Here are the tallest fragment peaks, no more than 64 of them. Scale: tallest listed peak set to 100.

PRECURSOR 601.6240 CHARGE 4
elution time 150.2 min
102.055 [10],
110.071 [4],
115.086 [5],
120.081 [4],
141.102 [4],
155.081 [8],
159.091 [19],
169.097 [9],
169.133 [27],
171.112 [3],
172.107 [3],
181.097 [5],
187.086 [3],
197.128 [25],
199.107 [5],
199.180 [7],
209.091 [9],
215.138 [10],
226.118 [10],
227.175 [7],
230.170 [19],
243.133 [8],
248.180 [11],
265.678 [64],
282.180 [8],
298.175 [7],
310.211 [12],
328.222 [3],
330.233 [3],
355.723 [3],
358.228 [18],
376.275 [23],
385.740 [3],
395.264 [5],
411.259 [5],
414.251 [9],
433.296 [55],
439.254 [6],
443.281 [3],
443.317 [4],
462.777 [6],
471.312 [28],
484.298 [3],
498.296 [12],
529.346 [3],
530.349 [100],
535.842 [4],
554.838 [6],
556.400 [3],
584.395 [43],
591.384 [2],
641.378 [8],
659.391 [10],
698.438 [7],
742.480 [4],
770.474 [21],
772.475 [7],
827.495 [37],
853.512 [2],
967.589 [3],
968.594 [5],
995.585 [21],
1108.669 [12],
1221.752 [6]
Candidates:
1) (tmt)-QLLWGPALLITPVLEPGK(tmt)	0.99
Mods: a TMT 6/10/11-plex tag on the N-terminus and a TMT 6/10/11-plex tag on K18 | Chemical formula: C110[13C]8H193N23[15N]2O27 | Intensity explained: 87% | Bond coverage: 14 of 17 | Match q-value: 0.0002 | Protein's organism: Mus musculus | Order not fixed by the main ion series: P6-A7, I10-T11, P12-V13
Identified fragments: [(102.055, "imm(E)"), (141.102, "PA-CO internal"), (155.081, "GP internal"), (159.091, "imm(W)"), (169.097, "PA internal"), (169.133, "PV-CO internal"), (171.112, "TP-CO internal"), (181.097, "TP-H2O internal"), (197.128, "PV internal"), (199.107, "TP internal"), (199.180, "LL-CO internal"), (215.138, "IT internal"), (226.118, "GPA internal"), (227.175, "LL internal"), (230.170, "tag ion"), (243.133, "LE internal"), (265.678, "y3++"), (282.180, "PAL internal"), (298.175, "TPV internal"), (310.211, "PVL internal"), (328.222, "LIT internal"), (330.233, "a1+"), (358.228, "b1+"), (376.275, "y1+"), (395.264, "PALL internal"), (411.259, "ITPV internal"), (433.296, "y2+"), (439.254, "PVLE internal"), (443.317, "a2+"), (471.312, "b2+"), (530.349, "y3+"), (556.400, "a3+"), (584.395, "b3+"), (641.378, "y4-H2O+"), (659.391, "y4+"), (742.480, "a4+"), (770.474, "b4+"), (772.475, "y5+"), (827.495, "b5+"), (967.589, "a7+"), (968.594, "y7+"), (995.585, "b7+"), (1108.669, "b8+"), (1221.752, "b9+")]

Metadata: The sample was obtained from Mus musculus. Sample details: material: primary lung fibroblasts; tmt channels: control, hypoosmotic, hyperosmotic, low temperature, high temperature (duplicates) mixed in one run. Peptides were produced with trypsin as the protease. Fragmentation by HCD; spectra measured on Q Exactive.